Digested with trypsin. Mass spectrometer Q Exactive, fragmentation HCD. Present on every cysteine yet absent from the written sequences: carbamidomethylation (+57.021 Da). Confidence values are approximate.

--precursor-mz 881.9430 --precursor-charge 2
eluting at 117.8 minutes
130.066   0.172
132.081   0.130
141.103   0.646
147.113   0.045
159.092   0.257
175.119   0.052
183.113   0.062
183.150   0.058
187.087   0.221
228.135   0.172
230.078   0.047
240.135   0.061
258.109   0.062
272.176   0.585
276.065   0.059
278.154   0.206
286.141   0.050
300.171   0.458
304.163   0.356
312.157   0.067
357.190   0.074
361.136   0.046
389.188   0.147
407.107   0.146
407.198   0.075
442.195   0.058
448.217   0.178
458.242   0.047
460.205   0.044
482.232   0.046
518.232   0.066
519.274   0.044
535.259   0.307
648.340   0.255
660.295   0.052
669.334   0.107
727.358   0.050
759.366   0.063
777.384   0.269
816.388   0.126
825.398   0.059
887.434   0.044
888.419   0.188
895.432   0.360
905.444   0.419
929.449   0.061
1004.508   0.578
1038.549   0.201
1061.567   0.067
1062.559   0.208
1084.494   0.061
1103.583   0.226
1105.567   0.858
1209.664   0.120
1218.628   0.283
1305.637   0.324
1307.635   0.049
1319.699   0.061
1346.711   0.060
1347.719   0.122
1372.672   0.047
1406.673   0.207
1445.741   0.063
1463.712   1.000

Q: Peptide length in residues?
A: 15 amino acid residues.

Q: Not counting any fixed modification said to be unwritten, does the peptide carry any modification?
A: No, nothing to report.

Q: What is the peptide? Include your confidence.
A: LWGTSDVVQEIQEMK [very strong, 99%]

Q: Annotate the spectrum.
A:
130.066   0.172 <?>
132.081   0.130 <?>
141.103   0.646 <?>
147.113   0.045 <y1+>
159.092   0.257 <immonium W>
175.119   0.052 <?>
183.113   0.062 <?>
183.150   0.058 <?>
187.087   0.221 <?>
228.135   0.172 <?>
230.078   0.047 <?>
240.135   0.061 <?>
258.109   0.062 <QE internal>
272.176   0.585 <a2+>
276.065   0.059 <?>
278.154   0.206 <y2+>
286.141   0.050 <?>
300.171   0.458 <b2+>
304.163   0.356 <?>
312.157   0.067 <?>
357.190   0.074 <b3+>
361.136   0.046 <GTSD internal>
389.188   0.147 <y3-H2O+>
407.107   0.146 <?>
407.198   0.075 <y3+>
442.195   0.058 <?>
448.217   0.178 <?>
458.242   0.047 <b4+>
460.205   0.044 <?>
482.232   0.046 <?>
518.232   0.066 <y4-NH3+>
519.274   0.044 <?>
535.259   0.307 <y4+>
648.340   0.255 <y5+>
660.295   0.052 <b6+>
669.334   0.107 <?>
727.358   0.050 <?>
759.366   0.063 <b7+>
777.384   0.269 <y6+>
816.388   0.126 <y14-H2O++>
825.398   0.059 <y14++>
887.434   0.044 <y7-H2O+>
888.419   0.188 <y7-NH3+>
895.432   0.360 <?>
905.444   0.419 <y7+>
929.449   0.061 <?>
1004.508   0.578 <y8+>
1038.549   0.201 <?>
1061.567   0.067 <?>
1062.559   0.208 <?>
1084.494   0.061 <?>
1103.583   0.226 <y9+>
1105.567   0.858 <?>
1209.664   0.120 <?>
1218.628   0.283 <?>
1305.637   0.324 <y11+>
1307.635   0.049 <?>
1319.699   0.061 <?>
1346.711   0.060 <?>
1347.719   0.122 <?>
1372.672   0.047 <?>
1406.673   0.207 <y12+>
1445.741   0.063 <?>
1463.712   1.000 <y13+>
Likely also present: LNNDENVDGLLVQLPLPEHIDER [z=3] - 175.119: y1+ | 228.135: b2+ | 304.163: y2+ | 669.334: y5+ | 895.432: y7+ | 1084.494: b10+ | 1105.567: y9+ | 1346.711: y11+